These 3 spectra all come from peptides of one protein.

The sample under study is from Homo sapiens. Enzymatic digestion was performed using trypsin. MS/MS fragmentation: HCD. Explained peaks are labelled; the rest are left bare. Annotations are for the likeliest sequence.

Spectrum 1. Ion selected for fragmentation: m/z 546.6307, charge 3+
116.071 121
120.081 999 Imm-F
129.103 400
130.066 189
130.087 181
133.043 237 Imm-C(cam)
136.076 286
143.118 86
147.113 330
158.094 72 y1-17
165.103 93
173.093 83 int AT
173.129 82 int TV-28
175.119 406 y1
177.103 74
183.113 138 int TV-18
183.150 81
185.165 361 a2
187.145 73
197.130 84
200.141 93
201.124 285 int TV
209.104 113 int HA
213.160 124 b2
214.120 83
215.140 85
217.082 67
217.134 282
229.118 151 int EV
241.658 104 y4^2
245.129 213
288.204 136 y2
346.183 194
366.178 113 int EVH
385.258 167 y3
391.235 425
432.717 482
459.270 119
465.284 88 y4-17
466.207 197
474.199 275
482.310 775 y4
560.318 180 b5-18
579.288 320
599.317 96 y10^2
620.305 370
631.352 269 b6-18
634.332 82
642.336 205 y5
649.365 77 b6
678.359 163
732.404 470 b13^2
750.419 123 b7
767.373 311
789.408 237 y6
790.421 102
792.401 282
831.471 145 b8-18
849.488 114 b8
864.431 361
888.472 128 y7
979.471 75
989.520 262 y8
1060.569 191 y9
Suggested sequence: VLEVHATVFC(cam)PPLR
Match probability: 99%

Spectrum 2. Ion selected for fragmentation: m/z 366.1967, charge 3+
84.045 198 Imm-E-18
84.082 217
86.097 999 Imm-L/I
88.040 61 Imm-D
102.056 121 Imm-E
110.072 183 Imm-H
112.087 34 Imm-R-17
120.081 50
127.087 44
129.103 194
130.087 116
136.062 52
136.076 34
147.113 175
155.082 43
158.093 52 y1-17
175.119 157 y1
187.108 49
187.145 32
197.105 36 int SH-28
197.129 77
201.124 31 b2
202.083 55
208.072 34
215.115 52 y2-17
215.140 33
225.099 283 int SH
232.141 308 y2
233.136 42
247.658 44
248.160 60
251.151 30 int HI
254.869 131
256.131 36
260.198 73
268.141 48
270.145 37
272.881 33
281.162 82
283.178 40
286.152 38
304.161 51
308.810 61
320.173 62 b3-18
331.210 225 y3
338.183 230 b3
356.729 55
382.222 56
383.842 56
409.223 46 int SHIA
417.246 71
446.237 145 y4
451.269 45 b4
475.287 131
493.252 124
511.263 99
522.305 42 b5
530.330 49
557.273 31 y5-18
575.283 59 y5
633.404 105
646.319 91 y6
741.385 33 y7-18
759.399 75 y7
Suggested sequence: LSHIAEDVGR
Match probability: 99%

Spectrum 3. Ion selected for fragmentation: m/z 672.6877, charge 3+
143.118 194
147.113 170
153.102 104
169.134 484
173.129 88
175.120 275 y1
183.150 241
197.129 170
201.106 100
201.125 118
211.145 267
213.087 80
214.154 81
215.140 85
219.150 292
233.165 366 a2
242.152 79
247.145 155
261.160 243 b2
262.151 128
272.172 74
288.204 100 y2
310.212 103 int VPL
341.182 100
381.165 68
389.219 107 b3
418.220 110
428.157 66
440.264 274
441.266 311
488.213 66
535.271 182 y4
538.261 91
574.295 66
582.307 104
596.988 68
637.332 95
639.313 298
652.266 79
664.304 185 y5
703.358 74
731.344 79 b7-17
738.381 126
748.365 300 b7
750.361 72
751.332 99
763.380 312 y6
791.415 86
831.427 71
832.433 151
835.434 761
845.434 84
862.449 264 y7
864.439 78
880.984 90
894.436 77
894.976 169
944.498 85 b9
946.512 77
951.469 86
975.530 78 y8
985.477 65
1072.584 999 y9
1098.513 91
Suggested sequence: FIQSSGQPVPLVVESC(cam)IR
Match probability: 90%

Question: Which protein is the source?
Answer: Rho GTPase-activating protein 4 (ARHGAP4, P98171).

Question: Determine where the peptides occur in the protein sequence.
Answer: LSHIAEDVGR (132-141), VLEVHATVFCPPLR (321-334), FIQSSGQPVPLVVESCIR (512-529).

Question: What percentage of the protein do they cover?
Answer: The covered part amounts to 42 of 946 residues (4%).